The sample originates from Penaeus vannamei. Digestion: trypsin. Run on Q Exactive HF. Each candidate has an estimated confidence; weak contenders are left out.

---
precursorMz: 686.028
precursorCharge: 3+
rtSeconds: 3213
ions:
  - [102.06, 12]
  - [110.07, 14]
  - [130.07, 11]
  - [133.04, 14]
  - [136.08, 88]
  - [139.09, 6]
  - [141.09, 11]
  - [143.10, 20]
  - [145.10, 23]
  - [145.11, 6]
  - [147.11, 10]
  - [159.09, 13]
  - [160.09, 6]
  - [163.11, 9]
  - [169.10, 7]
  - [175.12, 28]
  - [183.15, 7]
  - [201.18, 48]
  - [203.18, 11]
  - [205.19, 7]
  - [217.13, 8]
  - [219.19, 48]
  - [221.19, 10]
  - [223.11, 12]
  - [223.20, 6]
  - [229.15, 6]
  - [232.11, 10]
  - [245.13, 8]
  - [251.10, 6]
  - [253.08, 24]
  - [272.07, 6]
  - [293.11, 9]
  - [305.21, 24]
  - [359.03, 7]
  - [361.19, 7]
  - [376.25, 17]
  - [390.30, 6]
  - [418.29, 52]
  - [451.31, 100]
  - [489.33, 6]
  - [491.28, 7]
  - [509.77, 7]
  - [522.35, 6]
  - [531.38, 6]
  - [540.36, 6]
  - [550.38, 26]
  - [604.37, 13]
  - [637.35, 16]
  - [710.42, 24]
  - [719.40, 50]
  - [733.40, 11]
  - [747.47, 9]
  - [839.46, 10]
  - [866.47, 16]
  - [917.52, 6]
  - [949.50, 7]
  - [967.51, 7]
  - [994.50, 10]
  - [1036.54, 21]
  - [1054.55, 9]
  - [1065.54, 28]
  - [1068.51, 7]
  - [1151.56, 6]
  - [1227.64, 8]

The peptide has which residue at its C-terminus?
K (lysine).

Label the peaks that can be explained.
451.31 [y1]; 550.38 [y2]; 710.42 [y3]; 839.46 [y4]; 418.29 [b1]; 604.37 [b2]; 719.40 [b3]; 866.47 [b4]; 967.51 [b5]; 1054.55 [b6]; 949.50 [b5-H2O]; 1036.54 [b6-H2O]; 390.30 [a1]; 223.11 [internal SY-CO]; 251.10 [internal SY]; 293.11 [internal YE]; 102.06 [imm E]; 133.04 [imm C(cam)]; 136.08 [imm Y]; 159.09 [imm W]

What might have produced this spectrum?
(+304.21)-LWDFTSYEC(+57.02)VK(+304.21)
Assignment confidence: secure, 99%